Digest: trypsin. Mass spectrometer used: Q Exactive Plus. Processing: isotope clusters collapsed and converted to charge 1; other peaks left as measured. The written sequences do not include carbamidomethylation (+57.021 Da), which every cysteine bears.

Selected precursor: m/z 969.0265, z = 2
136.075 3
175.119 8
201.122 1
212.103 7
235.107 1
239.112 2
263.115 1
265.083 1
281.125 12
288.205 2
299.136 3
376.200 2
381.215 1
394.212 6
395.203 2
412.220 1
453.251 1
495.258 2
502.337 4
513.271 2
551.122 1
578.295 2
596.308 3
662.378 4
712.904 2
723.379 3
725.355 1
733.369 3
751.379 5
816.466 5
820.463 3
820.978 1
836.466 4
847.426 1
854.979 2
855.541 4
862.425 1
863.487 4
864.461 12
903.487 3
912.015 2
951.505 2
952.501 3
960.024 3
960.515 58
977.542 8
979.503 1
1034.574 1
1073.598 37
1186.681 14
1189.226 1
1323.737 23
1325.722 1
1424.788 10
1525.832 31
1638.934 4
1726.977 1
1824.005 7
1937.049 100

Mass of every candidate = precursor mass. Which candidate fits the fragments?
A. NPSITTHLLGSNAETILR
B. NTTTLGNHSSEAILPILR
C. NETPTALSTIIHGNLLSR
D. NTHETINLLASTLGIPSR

Answer: A
How many b and y ions does each candidate match? 24 for A, 3 for B, 5 for C and 3 for D.

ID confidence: 99%
Fragment matches:
  175.119 y1
  201.122 int SI
  212.103 b2
  239.112 int TH
  281.125 b3-H2O
  288.205 y2
  299.136 b3
  394.212 b4-H2O
  395.203 b4-NH3
  412.220 b4
  453.251 int ITTH
  495.258 b5-H2O
  502.337 y4
  513.271 b5
  596.308 b6-H2O
  662.378 y12²⁺
  712.904 y13²⁺
  723.379 a7
  733.369 b7-H2O
  751.379 b7
  816.466 y7
  836.466 a8
  847.426 b8-NH3
  854.979 y16-NH3²⁺
  863.487 y16²⁺
  864.461 b8
  903.487 y8
  912.015 y17²⁺
  960.024 precursor-H2O²⁺
  960.515 y9
  977.542 b9
  1034.574 b10
  1073.598 y10
  1186.681 y11
  1323.737 y12
  1424.788 y13
  1525.832 y14
  1638.934 y15
  1937.049 precursor